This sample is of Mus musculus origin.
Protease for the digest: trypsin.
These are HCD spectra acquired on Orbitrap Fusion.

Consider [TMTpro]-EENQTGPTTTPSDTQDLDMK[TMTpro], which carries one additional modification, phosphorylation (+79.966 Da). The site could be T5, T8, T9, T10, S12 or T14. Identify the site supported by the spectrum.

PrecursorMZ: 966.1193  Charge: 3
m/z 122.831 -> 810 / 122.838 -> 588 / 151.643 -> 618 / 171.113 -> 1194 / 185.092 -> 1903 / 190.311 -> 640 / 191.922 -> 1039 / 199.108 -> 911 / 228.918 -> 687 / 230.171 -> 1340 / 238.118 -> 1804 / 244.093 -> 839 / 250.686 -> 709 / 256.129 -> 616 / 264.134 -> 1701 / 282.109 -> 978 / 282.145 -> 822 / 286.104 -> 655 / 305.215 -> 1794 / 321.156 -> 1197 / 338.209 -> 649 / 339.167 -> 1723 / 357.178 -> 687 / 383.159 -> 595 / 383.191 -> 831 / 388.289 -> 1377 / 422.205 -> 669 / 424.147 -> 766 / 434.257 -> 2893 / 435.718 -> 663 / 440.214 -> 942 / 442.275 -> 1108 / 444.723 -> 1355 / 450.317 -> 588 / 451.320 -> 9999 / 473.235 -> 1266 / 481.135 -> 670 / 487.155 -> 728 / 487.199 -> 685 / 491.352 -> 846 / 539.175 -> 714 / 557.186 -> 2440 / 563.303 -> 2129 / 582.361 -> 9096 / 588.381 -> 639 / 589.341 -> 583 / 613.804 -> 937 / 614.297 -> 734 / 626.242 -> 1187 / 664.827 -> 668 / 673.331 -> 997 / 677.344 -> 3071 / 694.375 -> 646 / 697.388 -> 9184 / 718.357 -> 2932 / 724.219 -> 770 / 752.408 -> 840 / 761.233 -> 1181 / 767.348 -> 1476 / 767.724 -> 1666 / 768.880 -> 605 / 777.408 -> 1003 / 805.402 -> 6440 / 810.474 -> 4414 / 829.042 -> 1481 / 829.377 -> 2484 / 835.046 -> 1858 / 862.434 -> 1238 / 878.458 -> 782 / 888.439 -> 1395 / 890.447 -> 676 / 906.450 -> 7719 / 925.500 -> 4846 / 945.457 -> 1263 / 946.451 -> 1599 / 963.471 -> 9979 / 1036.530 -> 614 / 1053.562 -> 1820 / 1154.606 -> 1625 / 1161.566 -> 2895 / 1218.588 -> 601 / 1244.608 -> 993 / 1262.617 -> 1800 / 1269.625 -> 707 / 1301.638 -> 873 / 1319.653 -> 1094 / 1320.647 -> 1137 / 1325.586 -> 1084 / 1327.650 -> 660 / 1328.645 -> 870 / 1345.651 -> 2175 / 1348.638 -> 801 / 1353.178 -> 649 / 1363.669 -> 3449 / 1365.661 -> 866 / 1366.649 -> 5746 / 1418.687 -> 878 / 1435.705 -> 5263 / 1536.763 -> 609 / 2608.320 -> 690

With the modification on S12 there is a fit to y10++ at 767.348 and b10 at 1363.669; with it on T10 there is not. Take y7 at 1154.606 and y8 at 1269.625: this evidence fits S12 and not T14. Localization to S12 is in line with y10++ at 767.348, b9 at 1262.617 and b10 at 1363.669; localization to T9 is not. Site = S12; peptide = [TMTpro]-EENQTGPTTTPS[Phospho]DTQDLDMK[TMTpro].

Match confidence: 99%
Matched peaks:
mz,ion
451.320,y1
963.471,b6
697.388,y3
582.361,y2
906.450,b5
805.402,b4
1435.705,y10-H3PO4
925.500,y5
810.474,y4
1363.669,b10
677.344,b3
718.357,y10-H3PO4++
1161.566,b8
434.257,b1
1345.651,b10-H2O
563.303,b2
1053.562,y6
238.118,internal-TGP-H2O
1262.617,b9
305.215,tag ion
1154.606,y7
946.451,b6-NH3
767.348,y10++
888.439,b5-H2O
945.457,b6-H2O
171.113,internal-PT-CO
777.408,a4
1244.608,b9-H2O
199.108,internal-PT
244.093,internal-EN
878.458,a5
724.219,internal-PS[Phospho]DTQD
1269.625,y8
357.178,internal-QDL
481.135,internal-TPS[Phospho]D
256.129,internal-TGP
1036.530,y6-NH3
1536.763,y11-H3PO4
768.880,y11-H3PO4++